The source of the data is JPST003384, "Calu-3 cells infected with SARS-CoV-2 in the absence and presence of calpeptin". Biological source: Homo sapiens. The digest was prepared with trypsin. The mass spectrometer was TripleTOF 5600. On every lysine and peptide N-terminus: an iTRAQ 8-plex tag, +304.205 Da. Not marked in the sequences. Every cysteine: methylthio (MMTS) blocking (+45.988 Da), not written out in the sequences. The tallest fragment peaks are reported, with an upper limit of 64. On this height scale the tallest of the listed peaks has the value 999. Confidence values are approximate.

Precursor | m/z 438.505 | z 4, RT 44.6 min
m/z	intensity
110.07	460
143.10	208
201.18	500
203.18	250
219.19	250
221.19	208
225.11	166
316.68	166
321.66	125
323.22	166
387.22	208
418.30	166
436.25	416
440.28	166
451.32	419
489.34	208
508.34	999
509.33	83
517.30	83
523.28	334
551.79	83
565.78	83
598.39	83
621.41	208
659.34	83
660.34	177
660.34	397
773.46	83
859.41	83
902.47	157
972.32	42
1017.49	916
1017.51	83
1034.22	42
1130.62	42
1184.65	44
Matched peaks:
- 451.32: y1+ +K
- 508.34: y2+ +G
- 621.41: y3+ +L
- 436.25: b1+ +M
- 523.28: b2+ +S
- 660.34: b3+ +H
- 387.22: b4++ +L
- 902.47: b5+ +E
- 1017.49: b6+ +D
- 321.66: b3-H2O++
- 110.07: Imm-H
Match: MSHLEDILGK
Probability: 0.99
Modified residues: only the fixed ones; Elemental formula: C63[13C]14H131N19[15N]2O22S; Monoisotopic mass: 1749.9909 Da; Explained intensity: 57%; Backbone bonds with an ion: 9 of 9; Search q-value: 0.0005; From protein: SUN domain-containing protein 1 (SUN1, O94901); Taxon: Homo sapiens